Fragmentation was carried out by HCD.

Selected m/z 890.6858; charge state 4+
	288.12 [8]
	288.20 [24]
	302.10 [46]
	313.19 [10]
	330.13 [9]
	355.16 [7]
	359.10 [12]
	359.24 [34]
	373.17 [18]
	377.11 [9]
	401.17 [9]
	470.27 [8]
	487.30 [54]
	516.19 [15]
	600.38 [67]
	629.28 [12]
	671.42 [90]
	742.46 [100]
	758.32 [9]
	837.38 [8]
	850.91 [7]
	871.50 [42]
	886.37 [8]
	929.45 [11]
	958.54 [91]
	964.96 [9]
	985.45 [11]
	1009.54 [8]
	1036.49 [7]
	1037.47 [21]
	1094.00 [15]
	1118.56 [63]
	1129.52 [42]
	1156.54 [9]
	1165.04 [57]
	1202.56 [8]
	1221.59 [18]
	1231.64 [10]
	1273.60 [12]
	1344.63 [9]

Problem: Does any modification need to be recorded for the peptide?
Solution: Yes, the peptide bears carbamidomethylation on C25.

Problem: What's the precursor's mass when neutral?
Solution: M = (m/z − 1.00728) × 4 = 3558.714 Da.

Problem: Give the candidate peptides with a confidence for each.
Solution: {"ADDVDLEQVANETHGHVGADLAALC(cam)SEAALQAIR": 0.99}

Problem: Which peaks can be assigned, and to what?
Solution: {"288.12": "int(SEA)", "288.20": "y2", "302.10": "b3", "313.19": "int(ALQ)", "330.13": "int(DDV)", "359.10": "int(C(cam)SE-H2O)", "359.24": "y3", "373.17": "a4", "377.11": "int(C(cam)SE)", "401.17": "b4", "470.27": "y4-NH3", "487.30": "y4", "516.19": "b5", "600.38": "y5", "629.28": "b6", "671.42": "y6", "742.46": "y7", "758.32": "b7", "871.50": "y8", "886.37": "b8", "958.54": "y9", "985.45": "b9", "1037.47": "b20²⁺", "1094.00": "b21²⁺", "1118.56": "y10", "1129.52": "b22²⁺", "1156.54": "b23-NH3²⁺", "1165.04": "b23²⁺", "1221.59": "b24²⁺", "1231.64": "y11"}

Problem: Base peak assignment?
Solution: Ion y7 is the peak at m/z 742.46: the last 7 residues (AALQAIR), charge 1+.

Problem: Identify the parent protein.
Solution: Transitional endoplasmic reticulum ATPase (VCP, P55072), residues 391 to 424.

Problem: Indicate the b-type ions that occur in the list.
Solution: b3, b4, b5, b6, b7, b8, b9, b20, b21, b22, b23 and b24.

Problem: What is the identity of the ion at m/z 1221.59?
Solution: m/z 1221.59 is labelled b24²⁺, which refers to the first 24 residues (ADDVDLEQVANETHGHVGADLAAL), charge 2+.